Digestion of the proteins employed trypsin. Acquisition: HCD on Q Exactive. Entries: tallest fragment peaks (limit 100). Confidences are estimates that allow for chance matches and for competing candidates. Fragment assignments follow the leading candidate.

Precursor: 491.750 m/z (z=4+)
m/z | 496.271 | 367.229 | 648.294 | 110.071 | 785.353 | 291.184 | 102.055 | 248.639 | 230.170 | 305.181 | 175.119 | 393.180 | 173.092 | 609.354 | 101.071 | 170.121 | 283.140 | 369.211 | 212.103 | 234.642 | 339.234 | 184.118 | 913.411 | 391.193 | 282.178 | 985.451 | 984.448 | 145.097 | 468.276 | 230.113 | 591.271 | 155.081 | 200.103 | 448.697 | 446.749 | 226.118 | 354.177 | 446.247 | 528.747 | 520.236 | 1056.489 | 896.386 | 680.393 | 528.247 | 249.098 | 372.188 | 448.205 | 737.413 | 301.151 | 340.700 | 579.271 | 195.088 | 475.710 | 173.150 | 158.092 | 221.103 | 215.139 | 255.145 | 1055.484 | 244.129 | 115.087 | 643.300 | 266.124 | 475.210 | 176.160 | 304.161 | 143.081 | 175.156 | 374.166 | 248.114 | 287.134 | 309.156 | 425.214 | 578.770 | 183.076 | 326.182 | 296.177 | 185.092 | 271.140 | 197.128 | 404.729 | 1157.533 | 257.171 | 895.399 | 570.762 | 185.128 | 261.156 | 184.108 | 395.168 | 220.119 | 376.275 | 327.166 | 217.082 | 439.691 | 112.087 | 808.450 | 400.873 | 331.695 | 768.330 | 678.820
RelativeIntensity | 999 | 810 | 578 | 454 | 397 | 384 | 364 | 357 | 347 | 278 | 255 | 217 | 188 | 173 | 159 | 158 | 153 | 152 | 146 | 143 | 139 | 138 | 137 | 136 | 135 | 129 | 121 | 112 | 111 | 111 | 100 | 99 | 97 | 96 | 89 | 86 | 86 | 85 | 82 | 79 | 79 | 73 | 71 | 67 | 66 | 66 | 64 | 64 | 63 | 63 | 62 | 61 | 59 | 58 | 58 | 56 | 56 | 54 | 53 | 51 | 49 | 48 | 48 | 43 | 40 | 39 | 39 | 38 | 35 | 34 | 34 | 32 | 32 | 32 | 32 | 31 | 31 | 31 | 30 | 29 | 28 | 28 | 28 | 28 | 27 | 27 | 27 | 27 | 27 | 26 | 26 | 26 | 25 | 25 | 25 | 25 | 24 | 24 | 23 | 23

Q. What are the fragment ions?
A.
496.271 → b2
367.229 → b1
648.294 → y6
110.071 → immonium H
785.353 → y7
102.055 → immonium E
248.639 → b2++
230.170 → intact tag
305.181 → b3++
175.119 → y1
393.180 → y7++
173.092 → int. AT
609.354 → b3
101.071 → immonium Q
369.211 → b5++
212.103 → int. GAT-H2O
339.234 → a1
184.118 → b1++
913.411 → y8
391.193 → y3
985.451 → y9 isotope
984.448 → y9
145.097 → int. AT-CO
468.276 → a2
230.113 → int. GAT
591.271 → y5
155.081 → int. AT-H2O
200.103 → int. AQ
448.697 → y8-NH3++
446.749 → b7-H2O++ isotope
226.118 → int. ATA-H2O
446.247 → b7-H2O++
528.747 → y10++ isotope
520.236 → y4
896.386 → y8-NH3
680.393 → b4
528.247 → y10++
372.188 → int. TAAQ
448.205 → y8-H2O++
737.413 → b5
301.151 → int. AGAT
340.700 → b4++
195.088 → int. HG
158.092 → y1-NH3
1055.484 → y10
244.129 → int. ATA
115.087 → int. AA-CO
266.124 → int. QH
304.161 → y2
143.081 → int. AA
374.166 → y3-NH3
287.134 → y2-NH3
578.770 → y11++
296.177 → b3-H2O++
271.140 → int. AAQ
404.729 → b6++
895.399 → y8-H2O
185.128 → int. LA
395.168 → int. HGAE
217.082 → int. ES
112.087 → immonium R-NH3
808.450 → b6
331.695 → b4-H2O++
768.330 → y7-NH3

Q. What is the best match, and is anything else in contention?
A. [TMT6plex]-HELAGATAAQHGAESER
Conf.: 0.99
Could also be: none